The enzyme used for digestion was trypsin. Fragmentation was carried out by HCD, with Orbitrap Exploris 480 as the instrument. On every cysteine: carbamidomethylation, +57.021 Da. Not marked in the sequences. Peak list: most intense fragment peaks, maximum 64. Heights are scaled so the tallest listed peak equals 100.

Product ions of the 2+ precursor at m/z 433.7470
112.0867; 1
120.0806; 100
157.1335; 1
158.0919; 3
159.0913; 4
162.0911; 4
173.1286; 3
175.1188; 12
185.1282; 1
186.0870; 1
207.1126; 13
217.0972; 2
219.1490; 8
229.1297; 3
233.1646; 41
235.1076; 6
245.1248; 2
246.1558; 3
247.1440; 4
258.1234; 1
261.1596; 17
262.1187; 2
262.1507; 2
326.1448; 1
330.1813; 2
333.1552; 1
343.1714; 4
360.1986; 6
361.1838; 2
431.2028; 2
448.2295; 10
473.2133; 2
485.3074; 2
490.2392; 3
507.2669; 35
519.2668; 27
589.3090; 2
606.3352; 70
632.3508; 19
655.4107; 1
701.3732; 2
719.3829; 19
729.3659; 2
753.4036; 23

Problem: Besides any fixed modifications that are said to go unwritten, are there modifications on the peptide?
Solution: The answer is no.

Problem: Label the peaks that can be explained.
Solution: 175.1188: y1 +R, 246.1558: y2 +A, 360.1986: y3 +N, 507.2669: y4 +F, 606.3352: y5 +V, 753.4036: y6 +F, 261.1596: b2 +LF, 158.0919: y1-NH3, 229.1297: y2-NH3, 343.1714: y3-NH3, 490.2392: y4-NH3, 589.3090: y5-NH3, 233.1646: a2, 186.0870: int(NA), 219.1490: int(FV-CO), 247.1440: int(FV), 262.1187: int(FN), 333.1552: int(FNA), 361.1838: int(VFN), 112.0867: imm. R-NH3, 120.0806: imm. F

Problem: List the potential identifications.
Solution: LFVFNAR - 0.99

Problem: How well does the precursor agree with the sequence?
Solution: Since the calculated m/z is 433.7478, the error works out to -1.8 ppm.

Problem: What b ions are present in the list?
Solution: b2.

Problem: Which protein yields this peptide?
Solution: MATH domain-containing protein (HID58_031967, A0ABQ8BWT5, Brassica napus), residues 456 to 462 (not unique: other genes encoding it, 3).